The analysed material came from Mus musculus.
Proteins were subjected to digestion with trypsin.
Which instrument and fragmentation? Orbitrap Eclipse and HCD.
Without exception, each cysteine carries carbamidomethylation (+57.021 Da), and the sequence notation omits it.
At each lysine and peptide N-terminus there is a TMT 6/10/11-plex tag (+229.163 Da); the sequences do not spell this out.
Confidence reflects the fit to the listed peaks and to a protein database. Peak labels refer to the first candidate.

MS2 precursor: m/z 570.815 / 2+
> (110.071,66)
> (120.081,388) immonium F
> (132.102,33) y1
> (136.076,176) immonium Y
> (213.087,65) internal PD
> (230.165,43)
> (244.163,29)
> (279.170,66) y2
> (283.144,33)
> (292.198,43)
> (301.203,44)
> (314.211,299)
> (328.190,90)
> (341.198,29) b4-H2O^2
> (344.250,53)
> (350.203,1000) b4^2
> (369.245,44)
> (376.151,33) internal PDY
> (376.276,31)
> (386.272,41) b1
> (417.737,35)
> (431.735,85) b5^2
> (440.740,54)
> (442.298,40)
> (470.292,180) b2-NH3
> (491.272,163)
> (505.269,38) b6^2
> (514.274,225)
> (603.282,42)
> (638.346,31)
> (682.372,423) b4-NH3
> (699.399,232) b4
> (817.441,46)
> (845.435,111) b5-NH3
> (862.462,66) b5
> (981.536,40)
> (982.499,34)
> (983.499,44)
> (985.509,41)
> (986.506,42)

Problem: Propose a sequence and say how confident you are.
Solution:
#1 RTPDYFL (confidence 0.98)

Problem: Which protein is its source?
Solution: Serine/threonine-protein phosphatase 2A catalytic subunit alpha isoform (Ppp2ca, P63330), residues 303 to 309 (other genes whose proteins hold it: 1).

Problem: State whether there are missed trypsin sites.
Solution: The chain stayed uncut after R1, which makes 1.

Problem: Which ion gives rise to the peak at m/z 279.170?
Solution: It is y2 at m/z 279.170: the last 2 residues (FL), charge 1+.